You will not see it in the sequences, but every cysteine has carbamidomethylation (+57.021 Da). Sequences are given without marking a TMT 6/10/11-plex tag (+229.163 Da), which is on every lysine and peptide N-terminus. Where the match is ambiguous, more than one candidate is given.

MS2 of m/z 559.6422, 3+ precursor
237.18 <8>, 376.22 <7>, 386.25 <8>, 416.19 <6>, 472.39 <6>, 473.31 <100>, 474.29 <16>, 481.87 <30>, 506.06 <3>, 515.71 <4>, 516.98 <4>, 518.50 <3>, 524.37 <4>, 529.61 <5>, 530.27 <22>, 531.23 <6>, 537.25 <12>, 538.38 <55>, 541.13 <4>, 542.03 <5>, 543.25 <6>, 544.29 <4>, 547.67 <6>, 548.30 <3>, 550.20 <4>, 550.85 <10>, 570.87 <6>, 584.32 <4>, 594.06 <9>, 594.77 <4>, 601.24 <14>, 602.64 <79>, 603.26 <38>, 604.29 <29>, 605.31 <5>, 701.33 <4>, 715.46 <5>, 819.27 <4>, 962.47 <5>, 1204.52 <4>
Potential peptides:
- GVSMPNM[Oxidation]LEPK - firm, 98%
Mods: oxidation on M7 | Calculated monoisotopic mass: 1675.9043 Da | Error: +0.3 ppm | Matched intensity: 60% | Backbone bonds with an ion: 6 of 10 | Source protein: Actin-binding LIM protein 1 (Ablim1, Q8K4G5) | Residues: 787-797 | Taxon: Mus musculus | Measured neutral mass: 1675.905 Da | Residues whose order the peaks leave open: G1-V2, S3-M4, N6-M7, E9-P10
Annotation: 376.22 y1; 715.46 y4; 537.25 y7 2+; 386.25 b2; 701.33 b5; 962.47 b7; 481.87 b7 2+; 538.38 b8 2+; 584.32 y3-H2O; 237.18 y2 2+ or b3 2+; 473.31 y2 or b3; 594.06 y8-H2O 2+ or b9-H2O 2+; 602.64 y8 2+ or b9 2+

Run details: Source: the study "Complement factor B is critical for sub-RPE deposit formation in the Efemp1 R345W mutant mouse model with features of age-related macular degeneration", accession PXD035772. The sample was obtained from Mus musculus. For digestion, trypsin was used. Mass spectrometer: Orbitrap Fusion Lumos. Fragmentation method: CID. Expect fragment mass errors of up to 0.5 m/z.